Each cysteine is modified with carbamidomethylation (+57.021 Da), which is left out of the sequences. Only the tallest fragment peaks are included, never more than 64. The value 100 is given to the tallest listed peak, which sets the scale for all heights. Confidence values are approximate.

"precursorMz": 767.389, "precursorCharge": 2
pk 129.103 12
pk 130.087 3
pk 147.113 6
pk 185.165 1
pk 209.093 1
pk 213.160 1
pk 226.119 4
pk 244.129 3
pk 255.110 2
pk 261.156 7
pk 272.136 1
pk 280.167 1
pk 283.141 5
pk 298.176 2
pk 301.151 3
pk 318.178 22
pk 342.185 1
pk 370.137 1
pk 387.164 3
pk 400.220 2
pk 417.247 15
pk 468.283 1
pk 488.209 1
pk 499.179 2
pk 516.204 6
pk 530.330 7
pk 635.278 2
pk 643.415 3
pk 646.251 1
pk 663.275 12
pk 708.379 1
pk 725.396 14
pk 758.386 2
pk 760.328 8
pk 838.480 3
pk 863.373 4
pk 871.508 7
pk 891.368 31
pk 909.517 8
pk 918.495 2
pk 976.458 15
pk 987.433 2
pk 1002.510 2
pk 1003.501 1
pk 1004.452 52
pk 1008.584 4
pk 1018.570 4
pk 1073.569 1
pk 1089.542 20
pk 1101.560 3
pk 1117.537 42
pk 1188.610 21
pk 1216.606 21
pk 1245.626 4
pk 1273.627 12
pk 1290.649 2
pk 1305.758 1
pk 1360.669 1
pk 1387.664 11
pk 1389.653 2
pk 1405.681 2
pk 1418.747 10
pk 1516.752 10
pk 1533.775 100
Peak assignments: y1 +K = 147.113 | y2 +N = 261.156 | y3 +G = 318.178 | y4 +V = 417.247 | y5 +L = 530.330 | y6 +L = 643.415 | y8 +PM = 871.508 | y9 +F = 1018.570 | y12 +RDE = 1418.747 | b2 +DR = 272.136 | b3 +D = 387.164 | b4 +E = 516.204 | b5 +F = 663.275 | b6 +P = 760.328 | b7 +M = 891.368 | b8 +L = 1004.452 | b9 +L = 1117.537 | b10 +V = 1216.606 | b11 +G = 1273.627 | b12 +N = 1387.664 | y1-H2O = 129.103 | y1-NH3 = 130.087 | y2-NH3 = 244.129 | y3-NH3 = 301.151 | y4-NH3 = 400.220 | y11-NH3 = 1245.626 | b2-NH3 = 255.110 | b3-NH3 = 370.137 | b4-NH3 = 499.179 | b5-NH3 = 646.251 | b8-NH3 = 987.433 | a4 = 488.209 | a5 = 635.278 | a7 = 863.373 | a8 = 976.458 | a9 = 1089.542 | a10 = 1188.610 | p-H2O 2+ = 758.386 | p = 1533.775 | LV-CO internal = 185.165 | LV internal = 213.160 | PML internal = 342.185
Candidate: DRDEFPMLLVGNK, probability 99%
Modified residues: none; Calculated monoisotopic mass: 1532.7657 Da; Share of listed intensity explained: 87%; Neutral mass: 1532.763 Da; Order not shown by the fragments: none

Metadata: Species listed for the study: Spodoptera frugiperda and Trichoplusia ni. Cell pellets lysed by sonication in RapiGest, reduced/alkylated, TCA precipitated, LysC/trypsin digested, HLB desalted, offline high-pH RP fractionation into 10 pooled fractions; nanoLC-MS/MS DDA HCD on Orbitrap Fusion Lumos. The enzyme used for digestion was trypsin. Charge deconvolution was applied to those fragments whose charge was readable.